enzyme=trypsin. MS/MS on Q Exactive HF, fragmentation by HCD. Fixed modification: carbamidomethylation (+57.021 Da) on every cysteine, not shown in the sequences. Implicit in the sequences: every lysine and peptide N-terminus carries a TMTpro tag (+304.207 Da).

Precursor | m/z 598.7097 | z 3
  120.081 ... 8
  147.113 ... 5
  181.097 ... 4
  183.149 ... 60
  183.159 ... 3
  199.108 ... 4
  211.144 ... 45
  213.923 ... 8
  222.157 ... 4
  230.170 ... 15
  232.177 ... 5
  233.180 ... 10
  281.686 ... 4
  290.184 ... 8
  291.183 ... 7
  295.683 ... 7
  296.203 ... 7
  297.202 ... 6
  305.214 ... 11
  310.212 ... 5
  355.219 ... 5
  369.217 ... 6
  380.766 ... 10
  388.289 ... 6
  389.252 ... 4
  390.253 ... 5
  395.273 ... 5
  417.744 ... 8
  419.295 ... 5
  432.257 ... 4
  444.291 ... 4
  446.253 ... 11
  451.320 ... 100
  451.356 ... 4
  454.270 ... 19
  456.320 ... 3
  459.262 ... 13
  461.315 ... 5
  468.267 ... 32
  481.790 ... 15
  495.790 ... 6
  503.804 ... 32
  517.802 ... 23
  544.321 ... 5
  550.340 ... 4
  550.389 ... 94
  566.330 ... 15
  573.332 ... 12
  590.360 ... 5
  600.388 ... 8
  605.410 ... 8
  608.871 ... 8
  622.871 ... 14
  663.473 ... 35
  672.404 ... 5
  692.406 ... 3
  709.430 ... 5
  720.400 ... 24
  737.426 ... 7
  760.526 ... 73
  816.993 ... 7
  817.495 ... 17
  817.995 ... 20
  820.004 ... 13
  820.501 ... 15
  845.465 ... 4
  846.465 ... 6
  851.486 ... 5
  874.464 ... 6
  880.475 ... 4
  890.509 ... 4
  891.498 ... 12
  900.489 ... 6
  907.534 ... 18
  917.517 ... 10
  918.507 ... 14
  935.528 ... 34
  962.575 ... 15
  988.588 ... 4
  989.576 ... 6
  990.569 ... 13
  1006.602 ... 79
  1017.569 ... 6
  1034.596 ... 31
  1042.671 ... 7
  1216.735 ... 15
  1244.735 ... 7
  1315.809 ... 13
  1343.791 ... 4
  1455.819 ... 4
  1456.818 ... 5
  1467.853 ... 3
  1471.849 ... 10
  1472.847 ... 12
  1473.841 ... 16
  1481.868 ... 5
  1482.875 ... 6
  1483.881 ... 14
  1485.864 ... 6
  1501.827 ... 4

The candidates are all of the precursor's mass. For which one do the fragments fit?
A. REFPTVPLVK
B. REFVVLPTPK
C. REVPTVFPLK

A = REFPTVPLVK. Count the b and y ions that match: 20 for A, 8 for B and 6 for C.

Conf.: 99%
What each peak is: 120.081 imm(F), 181.097 internal PT-H2O, 183.149 internal PL-CO, 199.108 internal PT, 211.144 internal PL, 295.683 b2++, 305.214 tag ion, 310.212 internal VPL, 369.217 b3++, 380.766 y4++, 417.744 b4++, 451.320 y1, 459.262 b5-H2O++, 461.315 b1, 468.267 b5++, 517.802 b6++, 550.389 y2, 566.330 b7++, 573.332 b2-NH3, 590.360 b2, 622.871 b8++, 663.473 y3, 672.404 b9++, 709.430 a3, 720.400 b3-NH3, 737.426 b3, 760.526 y4, 907.534 a5, 917.517 b5-H2O, 918.507 b5-NH3, 935.528 b5, 1006.602 a6, 1017.569 b6-NH3, 1034.596 b6, 1216.735 a8, 1244.735 b8, 1315.809 a9, 1343.791 b9